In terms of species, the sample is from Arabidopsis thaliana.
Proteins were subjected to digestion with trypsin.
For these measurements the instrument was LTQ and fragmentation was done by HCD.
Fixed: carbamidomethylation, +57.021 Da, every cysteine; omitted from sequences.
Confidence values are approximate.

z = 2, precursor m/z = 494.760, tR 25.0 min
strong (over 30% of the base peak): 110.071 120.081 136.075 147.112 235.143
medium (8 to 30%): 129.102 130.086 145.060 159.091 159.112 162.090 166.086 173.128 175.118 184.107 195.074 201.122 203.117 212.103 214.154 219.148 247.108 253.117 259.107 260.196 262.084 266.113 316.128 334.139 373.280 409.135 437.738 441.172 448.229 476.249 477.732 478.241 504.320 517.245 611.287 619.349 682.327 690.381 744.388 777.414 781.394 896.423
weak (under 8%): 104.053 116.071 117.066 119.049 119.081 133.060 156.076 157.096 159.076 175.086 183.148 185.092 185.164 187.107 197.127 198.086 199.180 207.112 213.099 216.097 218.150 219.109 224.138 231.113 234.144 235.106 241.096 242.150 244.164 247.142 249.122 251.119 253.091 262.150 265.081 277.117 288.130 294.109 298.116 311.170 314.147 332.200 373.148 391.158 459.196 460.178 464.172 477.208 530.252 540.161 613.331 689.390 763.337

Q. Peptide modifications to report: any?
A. None to report.

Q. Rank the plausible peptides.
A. NPSADMLLK [99%]

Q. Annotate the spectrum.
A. {"104.053": "imm. M", "129.102": "y1-H2O+", "130.086": "y1-NH3+", "147.112": "y1+", "184.107": "a2+", "195.074": "b2-NH3+", "212.103": "b2+", "260.196": "y2+", "373.280": "y3+", "437.738": "y8++", "504.320": "y4+", "619.349": "y5+", "690.381": "y6+", "777.414": "y7+"}

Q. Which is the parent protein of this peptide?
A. Probable fructokinase-5 (At4g10260, O82616), residues 111 to 119.

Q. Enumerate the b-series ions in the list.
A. b2.